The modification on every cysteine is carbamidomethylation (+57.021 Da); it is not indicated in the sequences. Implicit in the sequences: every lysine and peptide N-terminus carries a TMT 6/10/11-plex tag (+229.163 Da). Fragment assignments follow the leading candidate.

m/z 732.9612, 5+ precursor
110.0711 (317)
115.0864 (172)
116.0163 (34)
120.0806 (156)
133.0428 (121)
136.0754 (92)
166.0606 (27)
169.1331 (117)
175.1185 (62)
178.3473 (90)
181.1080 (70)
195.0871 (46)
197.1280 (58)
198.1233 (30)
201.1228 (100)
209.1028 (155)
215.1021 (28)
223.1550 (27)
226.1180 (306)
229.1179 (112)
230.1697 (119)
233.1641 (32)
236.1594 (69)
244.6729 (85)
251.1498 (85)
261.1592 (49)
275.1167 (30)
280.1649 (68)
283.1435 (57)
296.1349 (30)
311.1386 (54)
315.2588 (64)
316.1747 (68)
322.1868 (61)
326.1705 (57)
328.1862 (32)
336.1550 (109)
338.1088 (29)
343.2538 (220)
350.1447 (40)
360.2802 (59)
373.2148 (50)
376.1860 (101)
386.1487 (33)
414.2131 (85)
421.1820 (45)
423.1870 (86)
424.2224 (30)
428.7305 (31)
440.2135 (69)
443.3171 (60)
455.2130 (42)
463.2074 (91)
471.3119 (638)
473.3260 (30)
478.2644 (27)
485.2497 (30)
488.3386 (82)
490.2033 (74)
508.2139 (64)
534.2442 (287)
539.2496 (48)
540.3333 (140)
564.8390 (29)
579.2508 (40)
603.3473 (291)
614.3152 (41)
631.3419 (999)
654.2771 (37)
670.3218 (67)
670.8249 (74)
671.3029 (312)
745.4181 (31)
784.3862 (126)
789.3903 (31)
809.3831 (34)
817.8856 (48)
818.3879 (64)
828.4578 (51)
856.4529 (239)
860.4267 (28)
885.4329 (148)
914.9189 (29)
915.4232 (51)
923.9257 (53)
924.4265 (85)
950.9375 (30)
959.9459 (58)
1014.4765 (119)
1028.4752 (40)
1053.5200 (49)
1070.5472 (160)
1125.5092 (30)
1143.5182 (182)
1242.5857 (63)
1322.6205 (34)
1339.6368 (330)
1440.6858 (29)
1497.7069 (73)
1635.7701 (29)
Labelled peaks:
175.1185 y1 +R
463.2074 y3 +CQ
534.2442 y4 +A
671.3029 y5 +H
336.1550 y5++
784.3862 y6 +L
885.4329 y7 +T
1014.4765 y8 +E
1143.5182 y9 +E
1242.5857 y10 +V
1339.6368 y11 +P
670.3218 y11++
1440.6858 y12 +T
1497.7069 y13 +G
817.8856 y14++ +H
923.9257 y16++ +PD
343.2538 b1 +L
471.3119 b2 +Q
631.3419 b3 +C
856.4529 b5 +PQ
1070.5472 b7 +VD
654.2771 y5-NH3
1125.5092 y9-H2O
1322.6205 y11-NH3
914.9189 y16-H2O++
950.9375 y17-NH3++
614.3152 b3-NH3
1053.5200 b7-NH3
315.2588 a1
443.3171 a2
603.3473 a3
828.4578 a5
169.1331 int(PV-CO)
181.1080 int(HA-CO)
195.0871 int(HG)
197.1280 int(PV)
198.1233 int(PQ-CO)
201.1228 int(DL-CO)
209.1028 int(HA)
215.1021 int(VD)
223.1550 int(LH-CO)
226.1180 int(PQ)
229.1179 int(DL)
233.1641 int(LF-CO)
251.1498 int(LH)
261.1592 int(LF)
283.1435 int(FY-CO)
296.1349 int(HGT)
311.1386 int(FY)
322.1868 int(LHA)
326.1705 int(PVE)
328.1862 int(VDL)
350.1447 int(PDH)
376.1860 int(DLF)
386.1487 int(QCP)
414.2131 int(YLH)
421.1820 int(HAPD)
424.2224 int(LFY)
440.2135 int(PQVD)
455.2130 int(PVEE)
485.2497 int(YLHA)
508.2139 int(PDHGT)
539.2496 int(DLFY)
110.0711 H immonium
120.0806 F immonium
133.0428 C(cam) immonium
136.0754 Y immonium
230.1697 cleaved tag
670.8249 y11++ M+1
818.3879 y14++ M+1
915.4232 y16-H2O++ M+1
924.4265 y16++ M+1
Putative peptide: LQCPQVDLFYLHAPDHGTPVEETLHACQR
P(correct): 99%
Calculated mass: 3659.7816 Da
Backbone bonds with an ion: 19 of 28
From protein: Aflatoxin B1 aldehyde reductase member 2 (AKR7A2, O43488)
Position in protein: 130-158
Species: Homo sapiens

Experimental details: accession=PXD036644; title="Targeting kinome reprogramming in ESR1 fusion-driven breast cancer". The study covers Homo sapiens and Mus musculus. Recorded for this sample: material: patient-derived xenograft tumor; clinical group: ER-positive breast cancer; fraction: 04. The digestion used trypsin. MS/MS on LTQ Orbitrap, fragmentation by HCD.